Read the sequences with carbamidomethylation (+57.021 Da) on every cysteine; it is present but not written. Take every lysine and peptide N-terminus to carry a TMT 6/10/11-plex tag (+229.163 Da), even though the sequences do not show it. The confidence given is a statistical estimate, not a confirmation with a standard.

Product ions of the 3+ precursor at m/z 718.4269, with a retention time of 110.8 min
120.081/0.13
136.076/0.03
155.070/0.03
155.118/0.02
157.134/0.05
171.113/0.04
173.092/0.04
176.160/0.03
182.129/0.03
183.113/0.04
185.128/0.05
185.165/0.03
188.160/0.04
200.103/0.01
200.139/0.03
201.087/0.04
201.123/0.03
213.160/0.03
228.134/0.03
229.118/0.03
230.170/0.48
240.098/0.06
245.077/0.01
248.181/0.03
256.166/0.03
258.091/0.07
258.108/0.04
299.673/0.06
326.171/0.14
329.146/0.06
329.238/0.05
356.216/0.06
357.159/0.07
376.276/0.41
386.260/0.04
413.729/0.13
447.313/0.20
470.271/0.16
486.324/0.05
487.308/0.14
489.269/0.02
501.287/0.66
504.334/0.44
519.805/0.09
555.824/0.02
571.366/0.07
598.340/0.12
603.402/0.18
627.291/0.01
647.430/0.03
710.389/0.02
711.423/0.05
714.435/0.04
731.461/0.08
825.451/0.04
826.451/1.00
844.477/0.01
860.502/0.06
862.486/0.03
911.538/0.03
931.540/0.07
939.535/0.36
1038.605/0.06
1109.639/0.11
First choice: VGDPLDLVALAEQVQK, confident
Calculated monoisotopic mass: 2152.2509 Da
Cleavages seen: 15 of 15
Taxon: Mus musculus
Measured neutral mass: 2152.259 Da
Annotation:
| m/z | ion |
|---|---|
| 157.134 | int. AL-CO |
| 171.113 | int. VA |
| 173.092 | int. AE-CO |
| 185.128 | int. AL |
| 185.165 | int. LV-CO |
| 200.139 | int. QV-CO |
| 201.087 | int. AE |
| 201.123 | int. LD-CO |
| 213.160 | int. LV |
| 228.134 | int. QV |
| 229.118 | int. LD |
| 230.170 | whole tag |
| 240.098 | int. EQ-H2O |
| 256.166 | int. ALA |
| 258.108 | int. EQ |
| 326.171 | int. DPL |
| 329.146 | int. AEQ |
| 329.238 | b1+ |
| 376.276 | y1+ |
| 386.260 | b2+ |
| 486.324 | y2-H2O+ |
| 487.308 | y2-NH3+ |
| 501.287 | b3+ |
| 504.334 | y2+ |
| 598.340 | b4+ |
| 603.402 | y3+ |
| 711.423 | b5+ |
| 714.435 | y4-NH3+ |
| 731.461 | y4+ |
| 826.451 | b6+ |
| 860.502 | y5+ |
| 911.538 | a7+ |
| 931.540 | y6+ |
| 939.535 | b7+ |
| 1038.605 | b8+ |
| 1109.639 | b9+ |

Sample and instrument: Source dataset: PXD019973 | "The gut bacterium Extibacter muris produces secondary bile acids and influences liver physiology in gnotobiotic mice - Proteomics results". The origin of the sample is Mus musculus. Liver lysed in urea/CHAPS buffer, desalted, TMT-10-plex labelled; nano-UPLC (C18, 150 min gradient) on Q Exactive HF; search against mouse UniProt in ProteomeDiscoverer 2.2. Experimental condition: material: liver. Digestion was done with trypsin. The instrument used was Q Exactive HF.